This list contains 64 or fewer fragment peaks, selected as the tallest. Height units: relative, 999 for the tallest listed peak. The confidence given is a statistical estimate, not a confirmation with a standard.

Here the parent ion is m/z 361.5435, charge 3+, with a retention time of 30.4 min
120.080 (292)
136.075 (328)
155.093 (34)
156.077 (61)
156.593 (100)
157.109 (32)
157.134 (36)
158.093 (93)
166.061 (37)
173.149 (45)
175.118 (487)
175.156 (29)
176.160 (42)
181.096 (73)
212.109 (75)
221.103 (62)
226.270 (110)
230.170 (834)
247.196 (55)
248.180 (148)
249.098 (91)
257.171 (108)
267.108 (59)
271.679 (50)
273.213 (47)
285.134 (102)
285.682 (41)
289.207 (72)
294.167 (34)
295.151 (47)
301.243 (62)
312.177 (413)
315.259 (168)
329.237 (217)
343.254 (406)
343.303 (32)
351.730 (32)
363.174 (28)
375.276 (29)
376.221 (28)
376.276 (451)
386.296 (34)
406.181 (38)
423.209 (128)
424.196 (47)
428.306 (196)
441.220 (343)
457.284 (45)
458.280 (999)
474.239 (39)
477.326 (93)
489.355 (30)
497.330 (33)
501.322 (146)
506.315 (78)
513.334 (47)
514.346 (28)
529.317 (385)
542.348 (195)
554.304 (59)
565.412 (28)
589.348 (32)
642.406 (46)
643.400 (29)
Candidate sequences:
- [TMT6plex]-LDALEHR (confidence 0.99)
Modifications: a TMT 6/10/11-plex tag on the N-terminus
Molecular formula: C44[13C]4H80N13[15N]O14
Bond coverage: 6 of 6
Taxon: Homo sapiens
Neutral mass: 1081.609 Da
Fragment annotation: 156.593 is y2++ | 157.109 is y1-H2O | 158.093 is y1-NH3 | 175.118 is y1 | 212.109 is y3-H2O++ | 230.170 is tag ion | 249.098 is internal-EH-H2O | 267.108 is internal-EH | 294.167 is y2-H2O | 295.151 is y2-NH3 | 312.177 is y2 | 315.259 is a1 | 343.254 is b1 | 423.209 is y3-H2O | 424.196 is y3-NH3 | 441.220 is y3 | 458.280 is b2 | 501.322 is a3 | 529.317 is b3 | 554.304 is y4 | 642.406 is b4

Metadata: The sample was obtained from Homo sapiens. Experimental condition: strain: SaOS-2; material: osteosarcoma cells; tmt mix: MST4 overexpression and empty vector control, three replicates each. The protein sample was treated with trypsin for digestion. MS/MS on Orbitrap Fusion, fragmentation by HCD.